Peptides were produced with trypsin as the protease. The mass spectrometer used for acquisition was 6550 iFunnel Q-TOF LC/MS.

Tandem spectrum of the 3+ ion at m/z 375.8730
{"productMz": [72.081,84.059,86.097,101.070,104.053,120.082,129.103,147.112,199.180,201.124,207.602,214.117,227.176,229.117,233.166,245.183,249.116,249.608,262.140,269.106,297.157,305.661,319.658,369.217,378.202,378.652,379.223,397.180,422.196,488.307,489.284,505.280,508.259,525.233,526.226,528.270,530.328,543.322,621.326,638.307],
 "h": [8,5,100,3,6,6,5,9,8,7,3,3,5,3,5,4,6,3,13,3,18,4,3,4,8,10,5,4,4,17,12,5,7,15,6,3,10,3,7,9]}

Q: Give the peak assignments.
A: y1 +K = 147.112; y2 +D = 262.140; y4 +II = 488.307; b2 +MH = 269.106; b5 +QQL = 638.307; b5^2+ = 319.658; y1-18 = 129.103; internal-LI-28 = 199.180; internal-ID-28 = 201.124; internal-LI = 227.176; internal-ID = 229.117; immonium L/I = 86.097; immonium Q = 101.070; immonium M = 104.053

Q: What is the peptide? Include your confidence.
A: MHQQLIIDK
Assignment confidence: 99%

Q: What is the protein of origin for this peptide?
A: 3-hexulose-6-phosphate isomerase (hpi1, G4T0K4), residues 1 to 9.

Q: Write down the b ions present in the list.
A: b2 and b5.

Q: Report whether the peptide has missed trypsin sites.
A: Missed sites: 0.